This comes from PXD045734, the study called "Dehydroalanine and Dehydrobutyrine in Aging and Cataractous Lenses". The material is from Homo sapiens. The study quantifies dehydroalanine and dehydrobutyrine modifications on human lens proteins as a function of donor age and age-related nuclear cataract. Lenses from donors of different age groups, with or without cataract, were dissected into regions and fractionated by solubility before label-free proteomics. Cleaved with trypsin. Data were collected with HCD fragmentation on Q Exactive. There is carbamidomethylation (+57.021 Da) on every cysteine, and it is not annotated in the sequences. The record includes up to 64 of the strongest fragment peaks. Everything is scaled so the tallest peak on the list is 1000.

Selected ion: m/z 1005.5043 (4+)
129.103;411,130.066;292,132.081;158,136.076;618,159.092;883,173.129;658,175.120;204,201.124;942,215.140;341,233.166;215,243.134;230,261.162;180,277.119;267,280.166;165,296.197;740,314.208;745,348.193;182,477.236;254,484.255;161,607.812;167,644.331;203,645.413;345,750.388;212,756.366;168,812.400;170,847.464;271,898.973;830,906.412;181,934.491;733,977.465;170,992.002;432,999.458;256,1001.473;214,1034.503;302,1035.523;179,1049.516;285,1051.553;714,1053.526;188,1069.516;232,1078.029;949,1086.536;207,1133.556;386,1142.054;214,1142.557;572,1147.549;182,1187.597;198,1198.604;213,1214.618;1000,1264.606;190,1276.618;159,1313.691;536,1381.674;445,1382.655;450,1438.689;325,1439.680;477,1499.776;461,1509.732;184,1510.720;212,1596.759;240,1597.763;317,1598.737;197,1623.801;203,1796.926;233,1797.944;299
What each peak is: 645.413 = y6, 847.464 = y8 +SD, 1051.553 = y10 +GF, 1214.618 = y11 +Y, 607.812 = y11^2+, 1313.691 = y12 +V, 1499.776 = y13 +W, 750.388 = y13^2+, 1796.926 = y16 +PSL, 898.973 = y16^2+, 934.491 = y17^2+ +A, 992.002 = y18^2+ +D, 1049.516 = y19^2+ +D, 1078.029 = y20^2+ +G, 1142.054 = y21^2+ +Q, 1198.604 = y22^2+ +I, 201.124 = b2 +IS, 314.208 = b3 +L, 1381.674 = b13, 1623.801 = b15 +IE, 812.400 = b15^2+, 129.103 = y1-H2O, 1069.516 = y20-NH3^2+, 1133.556 = y21-NH3^2+, 296.197 = b3-H2O, 173.129 = a2, 215.140 = int TI, 233.166 = int LF-CO, 243.134 = int IE, 261.162 = int LF, 277.119 = int FE, 348.193 = int SLF, 477.236 = int SLFE, 484.255 = int PSLW, 136.076 = imm(Y), 159.092 = imm(W), 1142.557 = y21^2+ 13C, 1797.944 = y16 13C
Candidate peptides:
  ISLFEGAN[Deamidated]FKGN[Deamidated]TIEIQGDDAPSLWVYGFSDRVGSVK (0.75)
Precursor neutral mass: 4017.988 Da